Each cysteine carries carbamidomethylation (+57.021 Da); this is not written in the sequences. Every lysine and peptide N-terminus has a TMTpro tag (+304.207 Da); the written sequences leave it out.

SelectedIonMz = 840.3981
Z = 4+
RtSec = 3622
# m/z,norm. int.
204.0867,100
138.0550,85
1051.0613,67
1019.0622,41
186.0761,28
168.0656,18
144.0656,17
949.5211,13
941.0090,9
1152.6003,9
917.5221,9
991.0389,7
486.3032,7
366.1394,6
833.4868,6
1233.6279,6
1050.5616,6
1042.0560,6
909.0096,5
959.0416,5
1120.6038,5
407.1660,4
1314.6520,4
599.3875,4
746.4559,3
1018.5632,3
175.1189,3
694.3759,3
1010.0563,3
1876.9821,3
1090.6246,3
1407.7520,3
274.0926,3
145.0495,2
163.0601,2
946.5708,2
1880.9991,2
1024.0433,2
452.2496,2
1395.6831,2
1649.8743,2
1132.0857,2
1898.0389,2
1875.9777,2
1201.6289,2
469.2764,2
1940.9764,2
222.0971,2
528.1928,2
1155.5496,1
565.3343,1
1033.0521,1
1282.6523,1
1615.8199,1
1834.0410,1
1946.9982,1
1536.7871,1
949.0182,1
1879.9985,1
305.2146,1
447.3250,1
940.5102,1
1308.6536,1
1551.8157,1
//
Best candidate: M[Oxidation]IEN[Glycan:HexNAc4Hex4]GSLSFLPTLR - 90%
Modifications: oxidation on M1 and an N-glycan of composition HexNAc4Hex4 on N4
Chemical formula: C134[13C]7H233N23[15N]2O65S
Precursor error: +1.2 ppm
Share of listed intensity explained: 72%
Backbone bonds with an ion: 10 of 13
From protein: Biglycan (BGN, P21810)
Residues whose order the peaks leave open: G5-S6, P11-L13
Marked peaks: 138.06: oxonium HexNAc fragment | 144.07: oxonium HexNAc fragment | 168.07: oxonium HexNAc-2H2O | 175.12: y1 | 186.08: oxonium HexNAc-H2O | 204.09: oxonium HexNAc | 305.21: whole tag | 366.14: oxonium HexHexNAc | 452.25: b1 | 469.28: y4-17 | 486.30: y4 | 528.19: oxonium Hex2HexNAc | 565.33: b2 | 599.39: y5 | 694.38: b3 | 746.46: y6 | 833.49: y7 | 946.57: y8 | 949.52: Y0^2 | 1051.06: Y1^2 | 1090.62: y10 | 1233.63: Y3^2 | 1314.65: Y4^2 | 1395.68: Y5^2 | 1898.04: Y0

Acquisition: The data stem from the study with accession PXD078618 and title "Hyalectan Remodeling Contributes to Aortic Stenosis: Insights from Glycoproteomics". The sample was prepared from Homo sapiens. Recorded for this sample: material: aortic valve leaflet; extract: guanidine HCl extract, glycopeptide enriched (HILIC-Z); multiplexed groups: control valve, noncalcified and calcified regions of diseased valve, pooled reference. The digesting enzyme was trypsin. Spectra from Orbitrap Ascend, fragmentation method HCD.